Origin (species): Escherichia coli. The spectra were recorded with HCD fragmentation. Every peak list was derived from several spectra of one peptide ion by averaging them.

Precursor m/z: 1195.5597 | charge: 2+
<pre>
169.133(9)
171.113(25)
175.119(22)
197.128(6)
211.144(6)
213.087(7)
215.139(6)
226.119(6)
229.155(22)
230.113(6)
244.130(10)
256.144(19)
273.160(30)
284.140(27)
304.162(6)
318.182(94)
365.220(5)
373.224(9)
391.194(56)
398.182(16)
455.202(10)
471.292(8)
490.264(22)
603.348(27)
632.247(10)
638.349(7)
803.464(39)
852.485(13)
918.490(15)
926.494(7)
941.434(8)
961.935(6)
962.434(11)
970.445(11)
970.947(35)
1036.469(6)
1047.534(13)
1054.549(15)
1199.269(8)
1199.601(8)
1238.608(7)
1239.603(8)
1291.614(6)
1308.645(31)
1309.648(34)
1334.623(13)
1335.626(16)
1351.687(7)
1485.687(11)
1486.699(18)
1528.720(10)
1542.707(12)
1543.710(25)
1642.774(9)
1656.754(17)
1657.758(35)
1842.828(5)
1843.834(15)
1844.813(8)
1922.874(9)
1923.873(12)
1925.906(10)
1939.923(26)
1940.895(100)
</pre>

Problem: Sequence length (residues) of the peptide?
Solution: The peptide has 20 residues.

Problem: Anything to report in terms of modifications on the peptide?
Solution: Yes, record oxidation on Y9.

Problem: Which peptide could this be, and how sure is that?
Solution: VAFMPWNGY[+15.9949]NFEDSILVSER (99%)

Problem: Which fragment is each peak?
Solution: 318.182 is b3, 391.194 is y3, 803.464 is y7, 1309.648 is y11 iso1, 1308.645 is y11, 603.348 is y5, 171.113 is b2, 175.119 is y1, 490.264 is y4, 398.182 is int. PWN, 918.490 is y8, 1047.534 is y9, 455.202 is int. PWNG, 1291.614 is y11-NH3, 304.162 is y2

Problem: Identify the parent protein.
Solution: DNA-directed RNA polymerase subunit beta (rpoB, P0A8V2), residues 802 to 821.